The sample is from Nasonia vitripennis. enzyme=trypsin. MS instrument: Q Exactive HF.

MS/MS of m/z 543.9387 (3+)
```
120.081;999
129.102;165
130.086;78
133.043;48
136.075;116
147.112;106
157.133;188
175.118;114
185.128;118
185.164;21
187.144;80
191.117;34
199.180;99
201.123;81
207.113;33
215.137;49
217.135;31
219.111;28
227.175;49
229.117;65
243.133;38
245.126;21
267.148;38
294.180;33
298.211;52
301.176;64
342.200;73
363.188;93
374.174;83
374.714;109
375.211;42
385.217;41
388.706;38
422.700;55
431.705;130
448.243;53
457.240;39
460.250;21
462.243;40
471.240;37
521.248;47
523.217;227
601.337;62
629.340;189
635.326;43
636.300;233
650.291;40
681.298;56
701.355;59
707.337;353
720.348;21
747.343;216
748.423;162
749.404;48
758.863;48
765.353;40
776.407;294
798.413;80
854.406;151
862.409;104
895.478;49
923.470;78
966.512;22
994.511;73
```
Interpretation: LDRPFFFALC[Carbamidomethyl]SEK
Certainty: highly likely
Alternatives: n/a
PTMs: carbamidomethylation on C10; Precursor mass error: -4.8 ppm; Share of listed intensity explained: 63%; From protein: Serpin domain-containing protein (A0A7M7LTN3); Location: 375-387; Neutral mass: 1628.794 Da; Order not fixed by the main ion series: P4-F5, S11-E12
Ion assignments:
```
120.081;999 immonium F
129.102;165 y1-H2O
130.086;78 y1-NH3
133.043;48 immonium C(cam)
136.075;116 ?
147.112;106 y1
157.133;188 internal AL-CO
175.118;114 ?
185.128;118 internal AL
185.164;21 ?
187.144;80 ?
191.117;34 internal FA-CO
199.180;99 ?
201.123;81 a2
207.113;33 ?
215.137;49 ?
217.135;31 internal PF-CO
219.111;28 internal FA
227.175;49 ?
229.117;65 b2
243.133;38 ?
245.126;21 internal PF
267.148;38 ?
294.180;33 ?
298.211;52 ?
301.176;64 ?
342.200;73 ?
363.188;93 y3
374.174;83 ?
374.714;109 ?
375.211;42 ?
385.217;41 b3
388.706;38 b6(2+)
422.700;55 ?
431.705;130 ?
448.243;53 ?
457.240;39 ?
460.250;21 ?
462.243;40 b7(2+)
471.240;37 ?
521.248;47 ?
523.217;227 y4
601.337;62 ?
629.340;189 b5
635.326;43 ?
636.300;233 y5
650.291;40 ?
681.298;56 ?
701.355;59 y11(2+)
707.337;353 y6
720.348;21 ?
747.343;216 ?
748.423;162 ?
749.404;48 ?
758.863;48 y12(2+)
765.353;40 ?
776.407;294 b6
798.413;80 ?
854.406;151 y7
862.409;104 ?
895.478;49 a7
923.470;78 b7
966.512;22 a8
994.511;73 b8
```